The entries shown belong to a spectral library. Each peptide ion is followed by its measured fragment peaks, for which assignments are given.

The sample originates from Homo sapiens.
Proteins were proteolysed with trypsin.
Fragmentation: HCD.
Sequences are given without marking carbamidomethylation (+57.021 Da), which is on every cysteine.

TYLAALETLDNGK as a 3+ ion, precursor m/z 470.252
871.449 [0.08] y8-H2O
776.372 [0.07]
758.367 [0.15] y7-H2O
728.365 [0.25]
657.327 [0.39]
647.339 [0.27] y6
603.324 [0.07]
598.738 [0.08]
590.233 [0.07]
546.291 [0.16] y5
528.312 [0.25]
520.280 [0.18] b5
510.259 [0.59]
502.267 [0.15] b5-H2O
436.179 [0.08]
433.208 [0.25] y4
416.179 [0.07] y4-NH3
395.231 [0.18]
363.149 [0.47]
334.139 [0.08]
329.178 [0.07]
318.179 [0.18] y3
303.109 [0.15]
286.600 [0.10]
282.146 [0.10]
278.149 [0.07]
273.098 [0.09]
272.172 [0.08]
265.119 [0.17] b2
263.104 [0.12]
258.144 [0.07]
256.167 [0.11] internal-LAA
249.161 [0.08]
248.162 [0.25]
237.124 [0.50] a2
219.113 [0.09]
215.139 [0.07]
214.119 [0.08]
211.109 [0.10]
210.026 [0.11]
204.135 [0.12] y2
201.124 [0.07]
191.118 [0.30]
187.145 [0.18]
186.124 [0.36] y2-H2O
185.129 [0.25]
183.114 [0.44]
178.054 [0.17]
175.119 [0.16]
169.098 [0.07]
157.134 [0.40]
153.055 [0.15]
147.113 [0.38] y1
143.118 [0.09]
141.103 [0.11]
136.076 [0.24] immonium Y
130.087 [0.27] y1-NH3
130.066 [0.07]
129.103 [0.33] y1-H2O
120.082 [1.00]
113.061 [0.58]
104.053 [0.07]
102.056 [0.26] immonium E
101.072 [0.09]
Confidence in the match: 99%